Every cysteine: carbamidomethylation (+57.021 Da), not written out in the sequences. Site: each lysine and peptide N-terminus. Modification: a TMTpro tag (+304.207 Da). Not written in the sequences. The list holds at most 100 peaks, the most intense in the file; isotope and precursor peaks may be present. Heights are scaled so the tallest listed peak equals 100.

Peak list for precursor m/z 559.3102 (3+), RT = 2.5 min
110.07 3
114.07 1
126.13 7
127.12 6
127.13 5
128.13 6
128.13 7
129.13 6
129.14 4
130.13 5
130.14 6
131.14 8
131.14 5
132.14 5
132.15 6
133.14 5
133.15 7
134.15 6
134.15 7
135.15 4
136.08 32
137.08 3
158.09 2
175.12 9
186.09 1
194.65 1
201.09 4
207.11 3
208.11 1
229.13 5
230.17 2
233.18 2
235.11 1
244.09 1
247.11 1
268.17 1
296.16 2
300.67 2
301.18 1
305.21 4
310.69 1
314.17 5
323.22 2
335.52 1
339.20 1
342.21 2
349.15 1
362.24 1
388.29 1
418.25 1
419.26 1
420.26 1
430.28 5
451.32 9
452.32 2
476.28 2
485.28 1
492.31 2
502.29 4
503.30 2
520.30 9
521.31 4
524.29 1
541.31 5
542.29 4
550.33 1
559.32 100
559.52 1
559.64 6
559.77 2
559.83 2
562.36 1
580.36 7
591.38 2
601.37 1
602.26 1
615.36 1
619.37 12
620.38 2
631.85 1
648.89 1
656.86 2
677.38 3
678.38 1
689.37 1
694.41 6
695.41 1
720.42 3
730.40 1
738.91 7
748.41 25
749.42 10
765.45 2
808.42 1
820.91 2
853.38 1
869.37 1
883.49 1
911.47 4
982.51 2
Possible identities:
  GGTVEYANEK 99%
Formula: C61[13C]14H120N14[15N]4O24
Calculated monoisotopic mass: 1674.9074 Da
Error: +0.8 ppm
Intensity explained: 58%
Species: Homo sapiens
Measured neutral mass: 1674.909 Da
Fragment ions:
126.13,reporter ion
127.12,reporter ion
127.13,reporter ion
128.13,reporter ion
128.13,reporter ion
129.13,reporter ion
129.14,reporter ion
130.13,reporter ion
130.14,reporter ion
131.14,reporter ion
131.14,reporter ion
132.14,reporter ion
132.15,reporter ion
133.14,reporter ion
133.15,reporter ion
134.15,reporter ion
134.15,reporter ion
135.15,reporter ion
136.08,imm. Y
137.08,imm. Y isotope
158.09,internal AN-CO
186.09,internal AN
207.11,internal YA-CO
235.11,internal YA
244.09,internal NE
305.21,cleaved tag
349.15,internal YAN
362.24,b1
419.26,b2
451.32,y1
452.32,y1 isotope
492.31,a3
502.29,b3-H2O
503.30,b3-H2O isotope
520.30,b3
521.31,b3 isotope
562.36,y2-H2O
580.36,y2
591.38,a4
601.37,b4-H2O
619.37,b4
620.38,b4 isotope
677.38,y3-NH3
678.38,y3-NH3 isotope
694.41,y3
695.41,y3 isotope
720.42,a5
730.40,b5-H2O
748.41,b5
749.42,b5 isotope
765.45,y4
883.49,a6
911.47,b6
982.51,b7

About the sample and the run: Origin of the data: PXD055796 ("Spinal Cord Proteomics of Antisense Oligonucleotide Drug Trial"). Sample species: Homo sapiens. Sample details: run type: fraction series; material: spinal cord tissue; extract: high-pH reversed-phase peptide fraction; fraction: 62. Proteolysis was carried out with trypsin. Fragmentation by HCD; spectra measured on Orbitrap Astral.